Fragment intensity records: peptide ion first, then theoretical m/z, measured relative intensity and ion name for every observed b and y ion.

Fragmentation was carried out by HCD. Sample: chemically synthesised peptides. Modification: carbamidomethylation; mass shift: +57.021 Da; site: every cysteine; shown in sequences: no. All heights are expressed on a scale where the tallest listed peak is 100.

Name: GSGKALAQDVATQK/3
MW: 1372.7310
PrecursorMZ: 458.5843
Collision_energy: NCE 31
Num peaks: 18
145.061 23 b_2
147.113 41 y_1
275.171 14 y_2
293.171 6 b_7++
330.177 5 b_4
376.219 40 y_3
401.214 15 b_5
414.714 15 b_9++
447.256 100 y_4
514.298 51 b_6
546.325 35 y_5
585.336 62 b_7
615.346 12 y_12++
661.352 72 y_6
713.394 6 b_8
789.410 9 y_7
828.421 45 b_9
860.447 6 y_8

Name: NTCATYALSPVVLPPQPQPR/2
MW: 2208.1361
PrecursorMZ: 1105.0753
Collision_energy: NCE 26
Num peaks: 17
175.119 2 y_1
447.166 2 b_4
497.283 3 y_4
548.213 2 b_5
711.277 3 b_6
782.314 8 b_7
819.447 100 y_7
895.398 12 b_8
932.531 14 y_8
982.430 14 b_9
1031.600 3 y_9
1227.721 51 y_11
1277.620 3 b_12
1314.753 31 y_12
1390.703 10 b_13
1427.837 13 y_13
1498.874 8 y_14

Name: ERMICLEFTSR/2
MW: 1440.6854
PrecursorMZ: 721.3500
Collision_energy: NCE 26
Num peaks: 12
175.119 20 y_1
286.151 8 b_2
417.191 4 b_3
510.267 33 y_4
656.829 100 y_10++
912.424 18 y_7
932.433 27 b_7
1025.508 12 y_8
1079.501 6 b_8
1156.549 20 y_9
1180.549 8 b_9
1267.581 6 b_10

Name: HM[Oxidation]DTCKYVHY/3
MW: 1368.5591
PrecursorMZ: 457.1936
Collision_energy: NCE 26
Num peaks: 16
182.081 82 y_1
285.102 9 b_2
319.140 36 y_2
400.129 45 b_3
418.208 18 y_3
435.202 18 y_6++
476.686 9 b_7++
485.726 73 y_7++
501.176 18 b_4
526.220 55 b_8++
543.240 9 y_8++
581.272 64 y_4
594.750 100 b_9++
616.757 27 y_9++
661.207 27 b_5
709.367 27 y_5

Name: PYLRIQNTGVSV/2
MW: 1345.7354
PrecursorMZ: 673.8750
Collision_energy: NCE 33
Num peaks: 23
118.086 16 y_1
205.118 85 y_2
261.123 14 b_2
304.187 3 y_3
374.207 3 b_3
386.229 6 b_6++
443.251 16 b_7++
462.256 2 y_5
493.775 14 b_8++
522.285 34 b_9++
530.309 15 b_4
571.819 4 b_10++
615.336 2 b_11++
643.393 7 b_5
771.451 27 b_6
885.494 22 b_7
973.543 6 y_9
986.542 11 b_8
1043.563 100 b_9
1086.627 15 y_10
1142.632 49 b_10
1229.664 4 b_11
1249.690 7 y_11

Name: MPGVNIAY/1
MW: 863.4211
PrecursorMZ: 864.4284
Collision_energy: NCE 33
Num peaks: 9
182.081 6 y_1
229.101 27 b_2
253.118 6 y_2
286.122 59 b_3
385.190 46 b_4
499.233 100 b_5
612.317 62 b_6
683.354 38 b_7
733.388 34 y_7

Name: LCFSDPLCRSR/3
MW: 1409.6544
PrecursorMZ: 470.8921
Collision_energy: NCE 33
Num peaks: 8
175.119 2 y_1
274.122 7 b_2
394.713 100 y_6++
452.227 2 y_7++
495.743 10 y_8++
569.277 39 y_9++
649.292 25 y_10++
788.420 1 y_6

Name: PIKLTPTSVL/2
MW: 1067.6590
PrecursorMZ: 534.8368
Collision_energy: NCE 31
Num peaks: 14
132.102 37 y_1
211.144 26 b_2
231.170 26 y_2
339.239 17 b_3
419.755 33 b_8++
452.323 12 b_4
469.289 10 b_9++
516.303 22 y_5
553.371 36 b_5
751.471 12 b_7
838.503 100 b_8
858.529 24 y_8
937.572 24 b_9
971.614 9 y_9

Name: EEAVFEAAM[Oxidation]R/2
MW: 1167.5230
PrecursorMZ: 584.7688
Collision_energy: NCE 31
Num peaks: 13
175.119 8 y_1
259.092 26 b_2
322.154 3 y_2
330.130 31 b_3
370.673 6 y_6++
393.191 10 y_3
429.198 5 b_4
464.229 29 y_4
576.266 2 b_5
593.271 39 y_5
740.340 100 y_6
839.408 20 y_7
910.445 25 y_8

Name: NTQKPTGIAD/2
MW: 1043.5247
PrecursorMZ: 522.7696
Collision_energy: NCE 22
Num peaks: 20
134.045 14 y_1
205.082 100 y_2
216.098 32 b_2
318.166 3 y_3
344.156 6 b_3
364.190 2 b_7++
375.187 3 y_4
415.224 3 y_8++
420.732 31 b_8++
456.251 60 b_9++
465.748 20 y_9++
472.251 3 b_4
573.288 16 y_6
670.352 5 b_6
701.383 26 y_7
727.373 22 b_7
829.441 42 y_8
840.457 99 b_8
911.495 9 b_9
930.489 2 y_9

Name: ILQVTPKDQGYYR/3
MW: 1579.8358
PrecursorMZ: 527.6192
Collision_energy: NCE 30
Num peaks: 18
175.119 8 y_1
227.175 30 b_2
338.182 5 y_2
355.234 12 b_3
465.227 15 y_7++
501.246 5 y_3
513.754 100 y_8++
558.267 12 y_4
564.278 56 y_9++
613.812 24 y_10++
677.841 55 y_11++
686.326 20 y_5
734.383 38 y_12++
801.353 22 y_6
929.448 7 y_7
1026.500 49 y_8
1127.548 17 y_9
1226.616 2 y_10

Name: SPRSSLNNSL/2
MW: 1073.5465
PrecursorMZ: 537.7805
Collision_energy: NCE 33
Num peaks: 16
132.102 18 y_1
185.092 1 b_2
219.134 31 y_2
314.674 2 b_6++
333.177 3 y_3
341.193 8 b_3
371.696 9 b_7++
428.225 5 b_4
428.717 15 b_8++
472.233 12 b_9++
515.257 19 b_5
628.341 51 b_6
742.384 100 b_7
856.427 53 b_8
890.469 2 y_8
943.459 12 b_9

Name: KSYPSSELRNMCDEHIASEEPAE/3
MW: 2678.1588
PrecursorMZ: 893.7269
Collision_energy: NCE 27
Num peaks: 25
148.060 7 y_1
216.134 5 b_2
219.098 14 y_2
316.150 100 y_3
379.198 8 b_3
445.193 5 y_4
647.316 2 b_11++
661.268 1 y_6
732.305 4 y_7
779.357 5 b_7
784.845 8 b_13++
849.367 5 b_14++
917.896 18 b_15++
950.912 2 y_16++
974.438 20 b_16++
982.448 1 y_9
1009.957 19 b_17++
1053.473 5 b_18++
1102.465 2 y_19++
1117.994 13 b_19++
1150.992 13 y_20++
1182.515 53 b_20++
1232.523 4 y_21++
1266.560 2 b_22++
1276.039 6 y_22++

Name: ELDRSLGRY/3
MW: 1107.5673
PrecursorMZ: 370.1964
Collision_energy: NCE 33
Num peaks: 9
182.081 7 y_1
198.106 1 y_3++
338.182 4 y_2
376.214 33 y_6++
395.204 100 y_3
433.728 54 y_7++
490.270 12 y_8++
508.288 13 y_4
595.320 13 y_5